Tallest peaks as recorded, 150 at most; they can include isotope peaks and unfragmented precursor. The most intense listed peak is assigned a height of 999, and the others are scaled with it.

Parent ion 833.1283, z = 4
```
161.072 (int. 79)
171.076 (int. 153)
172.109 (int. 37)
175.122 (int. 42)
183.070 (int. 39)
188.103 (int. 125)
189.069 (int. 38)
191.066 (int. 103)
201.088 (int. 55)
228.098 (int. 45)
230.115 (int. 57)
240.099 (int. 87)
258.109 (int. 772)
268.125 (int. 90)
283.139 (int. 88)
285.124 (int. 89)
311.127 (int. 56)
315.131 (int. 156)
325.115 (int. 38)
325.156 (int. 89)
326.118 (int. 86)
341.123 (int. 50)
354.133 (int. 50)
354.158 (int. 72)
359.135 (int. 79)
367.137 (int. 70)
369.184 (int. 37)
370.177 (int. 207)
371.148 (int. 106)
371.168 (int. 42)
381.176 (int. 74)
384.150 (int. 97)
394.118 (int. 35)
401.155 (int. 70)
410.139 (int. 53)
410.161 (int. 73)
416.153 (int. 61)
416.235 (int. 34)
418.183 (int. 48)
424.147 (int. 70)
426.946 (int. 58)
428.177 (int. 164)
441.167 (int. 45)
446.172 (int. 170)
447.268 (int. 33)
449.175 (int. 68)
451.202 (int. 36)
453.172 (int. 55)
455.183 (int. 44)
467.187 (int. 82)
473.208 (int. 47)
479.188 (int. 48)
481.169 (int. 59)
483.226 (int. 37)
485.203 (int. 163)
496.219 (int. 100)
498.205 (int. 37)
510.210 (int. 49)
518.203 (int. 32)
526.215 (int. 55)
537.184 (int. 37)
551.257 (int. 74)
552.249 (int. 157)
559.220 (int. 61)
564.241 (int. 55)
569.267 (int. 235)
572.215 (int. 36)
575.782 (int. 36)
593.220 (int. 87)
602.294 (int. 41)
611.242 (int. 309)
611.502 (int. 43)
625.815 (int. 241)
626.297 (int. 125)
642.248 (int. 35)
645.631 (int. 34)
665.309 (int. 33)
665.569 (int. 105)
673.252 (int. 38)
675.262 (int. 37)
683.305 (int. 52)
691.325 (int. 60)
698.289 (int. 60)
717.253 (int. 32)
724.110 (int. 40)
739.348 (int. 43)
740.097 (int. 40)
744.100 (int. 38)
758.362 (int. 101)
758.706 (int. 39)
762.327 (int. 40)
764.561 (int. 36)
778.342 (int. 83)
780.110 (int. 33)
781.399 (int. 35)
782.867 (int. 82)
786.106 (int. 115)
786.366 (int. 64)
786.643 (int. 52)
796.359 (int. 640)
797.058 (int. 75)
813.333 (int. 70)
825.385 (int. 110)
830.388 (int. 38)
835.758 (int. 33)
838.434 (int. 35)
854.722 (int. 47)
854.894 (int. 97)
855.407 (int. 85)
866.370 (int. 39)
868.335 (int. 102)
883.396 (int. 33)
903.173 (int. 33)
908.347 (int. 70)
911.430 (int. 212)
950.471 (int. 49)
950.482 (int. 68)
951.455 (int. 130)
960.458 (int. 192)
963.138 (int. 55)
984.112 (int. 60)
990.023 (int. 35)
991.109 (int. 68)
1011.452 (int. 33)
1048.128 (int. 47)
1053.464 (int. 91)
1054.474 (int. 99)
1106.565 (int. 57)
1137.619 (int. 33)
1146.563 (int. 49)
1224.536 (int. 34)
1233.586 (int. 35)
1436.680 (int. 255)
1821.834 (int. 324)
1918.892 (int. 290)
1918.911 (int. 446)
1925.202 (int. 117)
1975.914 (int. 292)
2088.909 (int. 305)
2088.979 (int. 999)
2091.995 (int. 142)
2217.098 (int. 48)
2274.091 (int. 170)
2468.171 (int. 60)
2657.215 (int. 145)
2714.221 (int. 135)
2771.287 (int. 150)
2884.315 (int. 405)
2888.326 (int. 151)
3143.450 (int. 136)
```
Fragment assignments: 950.471 y10; 1106.565 y11 +R; 625.815 y13^2 +SG; 1436.680 y15 +GE; 782.867 y16^2 +Q; 551.257 y17^3 +S; 854.894 y18^2 +G; 1821.834 y19 +P[Oxidation]; 911.430 y19^2; 1918.892 y20 +P; 1975.914 y21 +G; 2088.979 y22 +P[Oxidation]; 2217.098 y23 +K; 2274.091 y24 +G; 758.706 y24^3; 797.058 y25^3 +D; 2657.215 y28 +PGN; 2714.221 y29 +G; 2771.287 y30 +G; 2884.315 y31 +P[Oxidation]; 991.109 y32^3 +S; 786.106 y34^4 +P[Oxidation]G; 189.069 b2 +GM; 359.135 b4 +P[Oxidation]G; 446.172 b5 +S; 559.220 b6 +P[Oxidation]; 673.252 b8 +GG; 569.267 y6-17; 1146.563 y12-17; 1233.586 y13-17; 951.455 y20-17^2; 341.123 b4-18; 161.072 a2; 228.098 int(P[Oxidation]GG); 240.099 int(P[Oxidation]GS-18); 258.109 int(P[Oxidation]GS); 315.131 int(QGE); 381.176 int(P[Oxidation]GPP[Oxidation]); 384.150 int(PGND); 428.177 int(P[Oxidation]GSP[Oxidation]G)
Leading candidate: GMP[Oxidation]GSP[Oxidation]GGPGNDGKP[Oxidation]GPP[Oxidation]GSQGESGRP[Oxidation]GPPGPSGP[Oxidation]R (prob. 15%) or GMP[Oxidation]GSP[Oxidation]GGPGNDGKP[Oxidation]GPP[Oxidation]GSQGESGRPGPP[Oxidation]GPSGP[Oxidation]R (prob. 15%) or GMP[Oxidation]GSP[Oxidation]GGPGNDGKP[Oxidation]GPP[Oxidation]GSQGESGRP[Oxidation]GPPGP[Oxidation]SGPR (prob. 15%) or GMP[Oxidation]GSP[Oxidation]GGPGNDGKP[Oxidation]GPP[Oxidation]GSQGESGRPGPP[Oxidation]GP[Oxidation]SGPR (prob. 15%)
Localization is not certain.
Neutral mass: 3328.484 Da

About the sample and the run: The analysed material came from Mus musculus. Protein digestion was performed with trypsin. Spectra were acquired on impact II.